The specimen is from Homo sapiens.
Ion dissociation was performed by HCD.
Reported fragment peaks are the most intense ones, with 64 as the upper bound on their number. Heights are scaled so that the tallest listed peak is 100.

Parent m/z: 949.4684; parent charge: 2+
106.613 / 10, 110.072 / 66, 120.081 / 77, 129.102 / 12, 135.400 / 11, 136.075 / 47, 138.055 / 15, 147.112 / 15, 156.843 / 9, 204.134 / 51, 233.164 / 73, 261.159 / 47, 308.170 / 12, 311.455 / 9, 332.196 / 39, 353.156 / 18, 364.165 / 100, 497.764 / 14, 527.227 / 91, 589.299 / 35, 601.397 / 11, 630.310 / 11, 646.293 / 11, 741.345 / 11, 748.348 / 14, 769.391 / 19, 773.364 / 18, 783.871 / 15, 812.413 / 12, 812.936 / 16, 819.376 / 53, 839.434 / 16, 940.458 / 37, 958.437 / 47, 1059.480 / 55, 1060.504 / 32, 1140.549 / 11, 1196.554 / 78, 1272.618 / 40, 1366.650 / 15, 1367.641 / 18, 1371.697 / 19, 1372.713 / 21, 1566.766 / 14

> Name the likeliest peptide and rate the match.
FIAAEGIHTGQFVYC[Carbamidomethyl]GK
Confidence: almost certain, 99%

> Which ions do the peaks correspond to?
364.165 y3 | 527.227 y4 | 1196.554 y10 | 120.081 immonium F | 233.164 a2 | 110.072 immonium H | 1059.480 y9 | 819.376 y15^2 | 204.134 y2 | 261.159 b2 | 958.437 y8 | 136.075 immonium Y | 1272.618 b12 | 332.196 b3 | 940.458 prec-18^2 | 589.299 b6 | 1371.697 b13 | 773.364 y6 | 839.434 b8 | 783.871 y14^2 | 147.112 y1 | 1366.650 y12 | 748.348 y13^2 | 1566.766 y14 | 129.102 y1-18 | 308.170 int(GIH)